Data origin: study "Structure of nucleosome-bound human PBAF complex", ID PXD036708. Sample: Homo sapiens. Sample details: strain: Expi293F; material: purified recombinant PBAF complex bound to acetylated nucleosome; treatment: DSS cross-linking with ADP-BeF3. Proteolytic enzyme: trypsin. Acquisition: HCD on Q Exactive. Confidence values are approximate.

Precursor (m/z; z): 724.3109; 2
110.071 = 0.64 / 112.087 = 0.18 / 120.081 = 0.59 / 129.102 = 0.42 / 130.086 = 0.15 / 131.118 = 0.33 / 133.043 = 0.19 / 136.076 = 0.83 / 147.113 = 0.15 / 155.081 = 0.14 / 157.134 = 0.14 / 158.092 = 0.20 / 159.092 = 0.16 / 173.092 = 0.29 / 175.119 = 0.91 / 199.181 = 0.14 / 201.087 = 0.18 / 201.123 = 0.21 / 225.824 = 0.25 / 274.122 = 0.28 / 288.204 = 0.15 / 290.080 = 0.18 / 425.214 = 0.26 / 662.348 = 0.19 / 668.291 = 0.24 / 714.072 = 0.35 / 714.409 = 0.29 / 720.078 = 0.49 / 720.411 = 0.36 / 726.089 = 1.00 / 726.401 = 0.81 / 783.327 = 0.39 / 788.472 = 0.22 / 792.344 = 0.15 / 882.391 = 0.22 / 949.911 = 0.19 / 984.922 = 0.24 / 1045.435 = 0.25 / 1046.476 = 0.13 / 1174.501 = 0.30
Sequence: IC(+57.02)EYVDQDSYR, 99%
Mods: carbamidomethylation on C2 | Backbone bonds with an ion: 5 of 10 | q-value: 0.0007 | Organism: Homo sapiens | Observed mass: 1446.607 Da | Residues whose order the peaks leave open: I1-C2, E3-Y4, D6-D8, S9-Y10
Matched peaks:
112.087,immonium R-NH3
133.043,immonium C(cam)
136.076,immonium Y
158.092,y1-NH3
175.119,y1
274.122,b2
425.214,y3
783.327,y6
882.391,y7
1174.501,y9